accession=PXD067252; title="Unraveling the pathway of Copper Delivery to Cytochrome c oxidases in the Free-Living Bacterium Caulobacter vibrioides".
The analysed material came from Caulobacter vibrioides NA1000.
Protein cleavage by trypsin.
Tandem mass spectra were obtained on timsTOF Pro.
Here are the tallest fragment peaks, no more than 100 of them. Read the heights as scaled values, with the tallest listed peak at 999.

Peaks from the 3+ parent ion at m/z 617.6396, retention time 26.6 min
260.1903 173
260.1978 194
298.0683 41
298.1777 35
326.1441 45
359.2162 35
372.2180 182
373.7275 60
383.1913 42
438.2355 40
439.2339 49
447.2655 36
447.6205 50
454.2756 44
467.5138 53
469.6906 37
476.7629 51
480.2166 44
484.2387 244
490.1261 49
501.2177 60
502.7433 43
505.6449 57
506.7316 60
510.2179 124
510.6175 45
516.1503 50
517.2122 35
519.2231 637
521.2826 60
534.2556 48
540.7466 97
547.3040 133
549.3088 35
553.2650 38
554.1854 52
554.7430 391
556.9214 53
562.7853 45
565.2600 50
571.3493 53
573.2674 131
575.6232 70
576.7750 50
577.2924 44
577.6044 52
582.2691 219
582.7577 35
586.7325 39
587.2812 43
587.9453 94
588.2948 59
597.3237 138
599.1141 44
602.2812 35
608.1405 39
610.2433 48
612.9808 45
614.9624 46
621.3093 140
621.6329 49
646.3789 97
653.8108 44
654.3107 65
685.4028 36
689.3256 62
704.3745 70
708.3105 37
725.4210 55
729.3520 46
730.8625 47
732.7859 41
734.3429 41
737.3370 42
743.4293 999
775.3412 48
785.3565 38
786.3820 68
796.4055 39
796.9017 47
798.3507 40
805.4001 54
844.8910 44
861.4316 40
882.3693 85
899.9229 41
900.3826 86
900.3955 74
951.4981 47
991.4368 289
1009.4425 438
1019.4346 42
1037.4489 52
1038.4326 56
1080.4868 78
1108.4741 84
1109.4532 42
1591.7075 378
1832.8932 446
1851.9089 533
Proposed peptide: EWERPSDHAPVTADLK (99%)
Monoisotopic mass: 1849.8959 Da
Precursor mass error: +0.6 ppm
Source protein: Exodeoxyribonuclease III (CCNA_03821, A0A0H3CG43)
Residues: 252-267
Protein's organism: Caulobacter vibrioides
Residues the ladder does not order: W2-P5, T12-D14, L15-K16
Fragment annotation: 743.4293 = y7, 519.2231 = b8++, 1009.4425 = a8, 554.7430 = b9++, 1591.7075 = b14, 484.2387 = int. PVTAD, 260.1978 = y2, 372.2180 = y7++, 597.3237 = int. PVTADL, 547.3040 = y5, 510.2179 = b8-H2O++, 646.3789 = y6, 900.3826 = b7, 882.3693 = b7-H2O, 1108.4741 = b9, 1080.4868 = a9, 725.4210 = y7-H2O, 1037.4489 = b8, 577.2924 = y11++, 1019.4346 = b8-H2O, 861.4316 = y15++, 785.3565 = b6, 298.1777 = int. PVT